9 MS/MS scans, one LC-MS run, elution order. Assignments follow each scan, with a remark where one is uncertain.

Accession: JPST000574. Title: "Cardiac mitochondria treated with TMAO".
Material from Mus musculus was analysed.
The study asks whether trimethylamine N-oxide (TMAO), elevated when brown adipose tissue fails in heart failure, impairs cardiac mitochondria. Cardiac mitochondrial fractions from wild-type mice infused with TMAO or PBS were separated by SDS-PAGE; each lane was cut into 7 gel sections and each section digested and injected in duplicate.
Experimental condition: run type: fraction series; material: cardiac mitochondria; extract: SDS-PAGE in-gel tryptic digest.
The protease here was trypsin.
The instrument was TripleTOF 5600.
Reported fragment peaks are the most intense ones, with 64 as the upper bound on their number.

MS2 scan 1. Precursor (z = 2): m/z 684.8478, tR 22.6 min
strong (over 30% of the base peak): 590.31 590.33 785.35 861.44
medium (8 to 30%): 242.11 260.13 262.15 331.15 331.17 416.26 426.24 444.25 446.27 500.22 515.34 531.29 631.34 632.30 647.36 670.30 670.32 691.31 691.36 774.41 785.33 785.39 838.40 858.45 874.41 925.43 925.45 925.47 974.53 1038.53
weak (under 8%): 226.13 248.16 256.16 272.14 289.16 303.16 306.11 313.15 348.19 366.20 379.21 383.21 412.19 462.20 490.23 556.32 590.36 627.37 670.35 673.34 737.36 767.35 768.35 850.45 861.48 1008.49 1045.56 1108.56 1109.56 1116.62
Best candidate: TSAALSTM(ox)GSAISR [very strong]
Species: Mus musculus
Matched peaks: {"262.15": "y2", "446.27": "y4", "590.33": "y6", "737.36": "y7", "838.40": "y8", "925.43": "y9", "1038.53": "y10", "1109.56": "y11", "260.13": "b3", "444.25": "b5", "861.44": "y9-CH4SO", "974.53": "y10-CH4SO", "1045.56": "y11-CH4SO", "242.11": "b3-H2O", "313.15": "b4-H2O", "426.24": "b5-H2O", "306.11": "int TM(ox)G"}

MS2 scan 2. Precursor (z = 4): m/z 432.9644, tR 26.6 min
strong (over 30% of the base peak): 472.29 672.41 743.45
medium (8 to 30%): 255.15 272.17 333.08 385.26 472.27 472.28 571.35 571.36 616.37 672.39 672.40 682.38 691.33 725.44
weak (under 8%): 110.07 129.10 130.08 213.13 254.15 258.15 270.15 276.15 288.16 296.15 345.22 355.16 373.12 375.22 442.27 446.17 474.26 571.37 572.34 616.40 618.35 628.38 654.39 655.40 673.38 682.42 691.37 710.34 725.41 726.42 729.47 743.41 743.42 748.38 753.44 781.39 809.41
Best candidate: (pyro)-QGSRQDSWEVVEGLR [very weak]
Matched peaks: {"345.22": "y3", "474.26": "y4", "672.40": "y6", "809.41": "y14^2+", "654.39": "y6-H2O"}

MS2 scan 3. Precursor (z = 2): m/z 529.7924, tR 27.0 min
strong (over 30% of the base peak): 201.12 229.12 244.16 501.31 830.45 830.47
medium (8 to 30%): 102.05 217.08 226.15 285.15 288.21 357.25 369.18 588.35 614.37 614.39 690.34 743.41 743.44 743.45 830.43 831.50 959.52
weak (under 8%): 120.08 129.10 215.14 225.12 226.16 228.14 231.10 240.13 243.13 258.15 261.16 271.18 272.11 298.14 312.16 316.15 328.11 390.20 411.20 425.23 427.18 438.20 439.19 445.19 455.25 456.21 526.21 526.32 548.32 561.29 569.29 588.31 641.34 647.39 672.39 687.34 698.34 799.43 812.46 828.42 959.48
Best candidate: VESELGSLPK [very strong]
Species: Mus musculus
Matched peaks: {"244.16": "y2", "357.25": "y3", "501.31": "y5", "614.39": "y6", "743.44": "y7", "830.47": "y8", "959.52": "y9", "229.12": "b2", "316.15": "b3", "445.19": "b4", "129.10": "y1-H2O", "812.46": "y8-H2O", "298.14": "b3-H2O", "427.18": "b4-H2O", "201.12": "a2", "258.15": "int LGS"}

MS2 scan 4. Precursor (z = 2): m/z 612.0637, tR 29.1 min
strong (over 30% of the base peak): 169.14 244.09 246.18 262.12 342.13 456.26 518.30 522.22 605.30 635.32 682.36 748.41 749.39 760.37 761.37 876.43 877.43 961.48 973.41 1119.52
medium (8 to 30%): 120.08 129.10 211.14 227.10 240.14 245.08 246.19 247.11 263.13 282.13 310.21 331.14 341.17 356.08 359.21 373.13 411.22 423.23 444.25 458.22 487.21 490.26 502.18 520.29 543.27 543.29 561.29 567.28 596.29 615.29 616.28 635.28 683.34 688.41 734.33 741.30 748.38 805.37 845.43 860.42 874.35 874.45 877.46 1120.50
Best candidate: not identified

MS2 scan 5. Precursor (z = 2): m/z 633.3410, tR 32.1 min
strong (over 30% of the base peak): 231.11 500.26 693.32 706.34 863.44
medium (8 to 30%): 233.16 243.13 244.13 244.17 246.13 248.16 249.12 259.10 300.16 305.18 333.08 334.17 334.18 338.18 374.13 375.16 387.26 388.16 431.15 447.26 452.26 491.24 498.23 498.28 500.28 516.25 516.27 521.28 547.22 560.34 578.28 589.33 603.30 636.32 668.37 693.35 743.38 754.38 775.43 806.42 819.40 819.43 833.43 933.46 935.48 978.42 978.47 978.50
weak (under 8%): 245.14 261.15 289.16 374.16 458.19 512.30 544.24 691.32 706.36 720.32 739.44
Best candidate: SVFILGASGETGK [strong]
Species: Mus musculus
Matched peaks: {"305.18": "y3", "491.24": "y5", "578.28": "y6", "706.34": "y8", "819.43": "y9", "447.26": "b4", "560.34": "b5", "775.43": "b8"}

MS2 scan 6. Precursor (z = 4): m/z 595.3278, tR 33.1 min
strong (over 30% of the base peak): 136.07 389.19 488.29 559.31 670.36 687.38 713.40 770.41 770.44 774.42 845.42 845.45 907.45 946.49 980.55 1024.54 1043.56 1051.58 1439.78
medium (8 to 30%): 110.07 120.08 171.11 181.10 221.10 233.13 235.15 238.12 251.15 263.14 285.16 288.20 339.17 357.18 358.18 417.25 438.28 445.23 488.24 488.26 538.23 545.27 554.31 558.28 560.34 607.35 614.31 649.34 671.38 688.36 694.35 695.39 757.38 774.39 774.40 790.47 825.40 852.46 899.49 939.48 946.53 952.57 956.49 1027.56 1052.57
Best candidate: YVIHTVGPIAVGQPTASQAAELR [very strong]
Species: Mus musculus
Matched peaks: {"288.20": "y2", "417.25": "y3", "488.29": "y4", "559.31": "y5", "687.38": "y6", "774.40": "y7", "845.45": "y8", "946.49": "y9", "1043.56": "y10", "263.14": "b2", "713.40": "b6", "770.41": "b7", "980.55": "b9", "1051.58": "b10", "670.36": "y6-NH3", "757.38": "y7-NH3", "695.39": "b6-H2O", "235.15": "a2", "285.16": "int VGQ", "357.18": "int PTAS", "110.07": "imm(H)", "136.07": "imm(Y)"}

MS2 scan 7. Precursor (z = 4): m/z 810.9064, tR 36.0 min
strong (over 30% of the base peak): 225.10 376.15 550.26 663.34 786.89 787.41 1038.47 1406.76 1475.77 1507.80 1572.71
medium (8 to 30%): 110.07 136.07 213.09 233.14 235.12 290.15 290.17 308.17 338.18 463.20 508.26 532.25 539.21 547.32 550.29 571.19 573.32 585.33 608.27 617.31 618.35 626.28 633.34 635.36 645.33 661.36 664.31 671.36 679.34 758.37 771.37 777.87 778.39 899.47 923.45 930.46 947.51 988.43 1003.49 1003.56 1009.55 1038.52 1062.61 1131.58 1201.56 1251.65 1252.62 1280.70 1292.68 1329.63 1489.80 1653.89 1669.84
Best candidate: HSLPDLPYDYGALEPHINAQIM(ox)QLHHSK [strong]
Species: Mus musculus
Matched peaks: {"508.26": "y4", "786.89": "y13^2+", "1669.84": "y14", "225.10": "b2", "338.18": "b3", "550.26": "b5", "663.34": "b6", "923.45": "b8", "1038.47": "b9", "1201.56": "b10", "778.39": "y13-NH3^2+", "532.25": "b5-H2O", "645.33": "b6-H2O", "539.21": "int PYDY", "110.07": "imm(H)", "136.07": "imm(Y)"}

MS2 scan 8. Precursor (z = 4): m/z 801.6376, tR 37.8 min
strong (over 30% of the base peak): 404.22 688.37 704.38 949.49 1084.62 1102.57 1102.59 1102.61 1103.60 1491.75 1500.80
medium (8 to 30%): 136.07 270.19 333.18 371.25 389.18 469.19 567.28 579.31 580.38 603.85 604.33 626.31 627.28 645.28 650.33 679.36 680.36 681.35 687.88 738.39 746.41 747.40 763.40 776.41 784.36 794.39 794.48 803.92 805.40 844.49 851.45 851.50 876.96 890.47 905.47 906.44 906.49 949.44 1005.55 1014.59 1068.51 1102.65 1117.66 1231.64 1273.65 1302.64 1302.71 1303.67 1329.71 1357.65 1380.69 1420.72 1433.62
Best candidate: KPVIAAVNGYALGGGC(cam)ELAM(ox)M(ox)C(cam)DIIYAGEK [strong]
Species: Mus musculus
Matched peaks: {"333.18": "y3", "404.22": "y4", "567.28": "y5", "680.36": "y6", "1068.51": "y9", "1433.62": "y12", "580.38": "b6", "1084.62": "b11", "776.41": "y7-NH3", "890.47": "y8-H2O", "876.96": "b18-H2O^2+", "136.07": "imm(Y)"}

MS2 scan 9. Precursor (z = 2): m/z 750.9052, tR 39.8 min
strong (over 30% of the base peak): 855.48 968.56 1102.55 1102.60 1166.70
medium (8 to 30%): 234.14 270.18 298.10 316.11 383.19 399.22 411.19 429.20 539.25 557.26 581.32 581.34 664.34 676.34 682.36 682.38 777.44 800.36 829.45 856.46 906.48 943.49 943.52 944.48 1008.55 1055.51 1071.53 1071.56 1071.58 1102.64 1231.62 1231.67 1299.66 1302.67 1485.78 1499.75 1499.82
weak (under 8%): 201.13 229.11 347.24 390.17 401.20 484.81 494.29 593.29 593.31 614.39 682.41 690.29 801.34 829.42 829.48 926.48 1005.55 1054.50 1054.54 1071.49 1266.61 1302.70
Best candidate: VVAETKEGARPESK [strong]
Matched peaks: {"234.14": "y2", "1102.60": "y10", "1231.62": "y11", "1302.67": "y12", "270.18": "b3", "399.22": "b4"}